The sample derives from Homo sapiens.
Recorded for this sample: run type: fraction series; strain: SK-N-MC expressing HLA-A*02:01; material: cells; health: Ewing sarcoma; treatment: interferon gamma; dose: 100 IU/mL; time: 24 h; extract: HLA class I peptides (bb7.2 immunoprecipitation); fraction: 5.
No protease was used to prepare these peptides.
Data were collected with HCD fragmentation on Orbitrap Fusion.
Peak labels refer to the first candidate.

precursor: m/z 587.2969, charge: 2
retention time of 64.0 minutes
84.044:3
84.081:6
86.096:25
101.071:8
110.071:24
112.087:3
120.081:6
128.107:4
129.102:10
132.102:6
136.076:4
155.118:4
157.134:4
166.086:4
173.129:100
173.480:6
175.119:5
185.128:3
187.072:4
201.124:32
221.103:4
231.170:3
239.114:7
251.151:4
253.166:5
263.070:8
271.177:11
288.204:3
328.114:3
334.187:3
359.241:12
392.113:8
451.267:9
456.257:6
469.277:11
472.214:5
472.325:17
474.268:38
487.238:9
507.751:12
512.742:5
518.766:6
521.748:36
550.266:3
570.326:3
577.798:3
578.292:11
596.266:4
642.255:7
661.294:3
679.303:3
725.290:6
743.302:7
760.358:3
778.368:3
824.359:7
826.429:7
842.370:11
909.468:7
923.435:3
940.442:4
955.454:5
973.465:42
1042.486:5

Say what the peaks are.
173.129 -> a2 | 973.465 -> y8 | 521.748 -> b9^2 | 201.124 -> b2 | 86.096 -> L/I immonium | 110.071 -> H immonium | 469.277 -> y4 | 578.292 -> precursor-H2O^2 | 842.370 -> b7 | 487.238 -> y8^2 | 451.267 -> y4-H2O | 392.113 -> int(M[Oxidation]DE) | 263.070 -> int(M[Oxidation]D) | 824.359 -> b7-H2O | 826.429 -> y7 | 239.114 -> int(HT) | 909.468 -> y8-CH4SO | 132.102 -> y1 | 512.742 -> b9-H2O^2 | 1042.486 -> b9 | 955.454 -> y8-H2O | 472.214 -> b8^2 | 221.103 -> int(HT-H2O) | 251.151 -> int(IH) | 84.044 -> E-H2O immonium | 778.368 -> b7-CH4SO | 231.170 -> y2

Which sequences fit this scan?
TVM[Oxidation]DEIHTVL
P(correct): 99%

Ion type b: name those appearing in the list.
b2, b7, b8 and b9.